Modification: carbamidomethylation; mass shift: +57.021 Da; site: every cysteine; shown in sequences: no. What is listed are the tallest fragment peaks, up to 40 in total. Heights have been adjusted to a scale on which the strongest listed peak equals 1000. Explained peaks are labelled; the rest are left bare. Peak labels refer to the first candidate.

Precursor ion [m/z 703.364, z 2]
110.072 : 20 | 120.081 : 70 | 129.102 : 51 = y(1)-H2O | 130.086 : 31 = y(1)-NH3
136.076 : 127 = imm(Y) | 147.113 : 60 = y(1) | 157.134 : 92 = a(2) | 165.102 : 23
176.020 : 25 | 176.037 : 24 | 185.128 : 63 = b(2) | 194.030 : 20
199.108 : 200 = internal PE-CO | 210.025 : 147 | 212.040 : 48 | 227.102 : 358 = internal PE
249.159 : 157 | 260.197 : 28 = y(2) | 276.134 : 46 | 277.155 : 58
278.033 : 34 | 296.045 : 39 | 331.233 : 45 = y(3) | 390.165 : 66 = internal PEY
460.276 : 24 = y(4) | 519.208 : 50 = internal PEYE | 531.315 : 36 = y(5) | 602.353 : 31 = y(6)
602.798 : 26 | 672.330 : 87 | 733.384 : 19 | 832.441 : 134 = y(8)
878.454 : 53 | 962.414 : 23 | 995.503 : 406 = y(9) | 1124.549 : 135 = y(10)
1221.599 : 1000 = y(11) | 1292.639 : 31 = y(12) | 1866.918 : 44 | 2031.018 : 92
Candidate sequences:
1) LAPEYETAAEALK - near certain
Elemental formula: C63H100N14O22
Cleavages seen: 11 of 12
Protein: Protein disulfide-isomerase (NEMVEDRAFT_v1g218982, A7SXD7)
Location: 53-65

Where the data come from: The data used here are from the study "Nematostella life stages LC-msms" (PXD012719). Sample species: Nematostella vectensis. Proteins were proteolysed with trypsin. MS used: Q Exactive. Where isotope peaks gave a fragment's charge, it was converted to its singly charged m/z.